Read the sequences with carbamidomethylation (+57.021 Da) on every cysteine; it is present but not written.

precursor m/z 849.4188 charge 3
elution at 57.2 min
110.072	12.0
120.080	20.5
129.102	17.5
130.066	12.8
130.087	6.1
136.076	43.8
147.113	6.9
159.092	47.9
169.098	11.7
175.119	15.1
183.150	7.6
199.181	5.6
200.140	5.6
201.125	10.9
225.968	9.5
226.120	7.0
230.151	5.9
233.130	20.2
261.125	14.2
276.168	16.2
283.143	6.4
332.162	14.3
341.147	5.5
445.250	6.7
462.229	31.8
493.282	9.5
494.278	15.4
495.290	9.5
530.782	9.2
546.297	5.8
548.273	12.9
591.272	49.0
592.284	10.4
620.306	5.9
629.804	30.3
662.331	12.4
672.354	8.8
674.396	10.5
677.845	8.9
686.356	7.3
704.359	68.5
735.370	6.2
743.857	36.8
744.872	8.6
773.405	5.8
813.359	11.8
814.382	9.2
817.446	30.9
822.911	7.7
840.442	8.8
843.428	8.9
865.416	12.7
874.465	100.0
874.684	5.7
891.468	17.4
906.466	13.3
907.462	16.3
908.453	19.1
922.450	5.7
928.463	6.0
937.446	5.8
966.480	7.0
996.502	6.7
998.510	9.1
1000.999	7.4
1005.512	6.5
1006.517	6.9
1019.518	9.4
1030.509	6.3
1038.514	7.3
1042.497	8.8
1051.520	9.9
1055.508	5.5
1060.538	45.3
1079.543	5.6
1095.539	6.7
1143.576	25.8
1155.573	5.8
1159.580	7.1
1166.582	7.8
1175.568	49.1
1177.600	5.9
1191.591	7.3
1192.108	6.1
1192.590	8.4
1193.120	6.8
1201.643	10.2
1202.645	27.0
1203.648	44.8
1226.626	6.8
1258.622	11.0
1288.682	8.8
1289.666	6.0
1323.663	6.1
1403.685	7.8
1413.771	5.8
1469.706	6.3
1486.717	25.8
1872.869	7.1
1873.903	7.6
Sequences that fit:
1. YPALTKPENEDIDWGLLEGETR | secure
Calculated monoisotopic mass: 2545.2336 Da | Mass error: +0.4 ppm | Bonds covered: 17 of 21 | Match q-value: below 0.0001
Peak labels:
175.119,y1
276.168,y2
462.229,y4
591.272,y5
704.359,y6
817.446,y7
874.465,y8
1060.538,y9
530.782,y9(2+)
1175.568,y10
1288.682,y11
1403.685,y12
1872.869,y16
1000.999,y17(2+)
1051.520,y18(2+)
1192.108,y21(2+)
261.125,b2
332.162,b3
445.250,b4
546.297,b5
674.396,b6
1143.576,b10
1258.622,b11
629.804,b11(2+)
686.356,b12(2+)
1486.717,b13
743.857,b13(2+)
865.416,b15(2+)
1042.497,y18-H2O(2+)
996.502,b9-H2O
677.845,b12-NH3(2+)
1469.706,b13-NH3
233.130,a2
843.428,parent-H2O(3+)
169.098,int. PA
230.151,int. TK
341.147,int. PEN
136.076,immonium Y
159.092,immonium W

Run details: The biological source of the sample is Scophthalmus maximus. Sample conditions: material: liver lipid droplets; time: 48 hours post-injection; treatment: PBS injection (control). Digestion of the proteins employed trypsin. Acquired on Q Exactive HF with HCD.